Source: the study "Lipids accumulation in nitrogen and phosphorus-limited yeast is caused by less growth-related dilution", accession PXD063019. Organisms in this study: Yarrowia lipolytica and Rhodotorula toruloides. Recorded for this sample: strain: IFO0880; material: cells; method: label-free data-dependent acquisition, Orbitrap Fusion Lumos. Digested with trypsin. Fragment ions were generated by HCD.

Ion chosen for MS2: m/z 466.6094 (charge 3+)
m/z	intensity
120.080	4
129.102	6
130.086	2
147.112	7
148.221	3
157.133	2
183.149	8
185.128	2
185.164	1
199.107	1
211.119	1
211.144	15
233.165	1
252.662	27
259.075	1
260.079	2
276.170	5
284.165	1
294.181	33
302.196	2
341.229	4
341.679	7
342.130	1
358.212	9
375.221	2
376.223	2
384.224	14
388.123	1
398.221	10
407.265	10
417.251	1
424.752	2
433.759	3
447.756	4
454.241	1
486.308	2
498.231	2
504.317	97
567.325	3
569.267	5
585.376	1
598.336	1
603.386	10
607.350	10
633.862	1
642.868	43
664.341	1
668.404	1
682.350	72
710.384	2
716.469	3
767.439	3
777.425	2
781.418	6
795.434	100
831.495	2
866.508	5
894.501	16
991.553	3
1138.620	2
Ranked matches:
1) LARPEDLVPLFK, probability 0.99
Chemical formula: C66H108N16O17; Calculated mass: 1396.8078 Da; Share of listed intensity explained: 91%; Bonds covered: 10 of 11; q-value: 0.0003; Neutral mass: 1396.806 Da; Stretches of unproven order: P4-E5
Assignments:
120.080  Imm-F
129.102  y1-H2O+
130.086  y1-NH3+
147.112  y1+
157.133  a2+
183.149  internal-PL-CO
185.128  b2+
211.144  internal-PL
252.662  y4++
276.170  y2-H2O+
284.165  b5++
294.181  y2+
302.196  y5++
341.229  b3+
341.679  b6++
342.130  internal-PED
358.212  internal-PLF
398.221  b7++
407.265  y3+
447.756  b8++
454.241  internal-ARPE
486.308  y4-H2O+
498.231  internal-RPED
504.317  y4+
567.325  b5+
603.386  y5+
607.350  y10++
633.862  y11-H2O++
642.868  y11++
664.341  b6-H2O+
682.350  b6+
716.469  y6+
767.439  a7+
777.425  b7-H2O+
795.434  b7+
831.495  y7+
866.508  a8+
894.501  b8+
991.553  b9+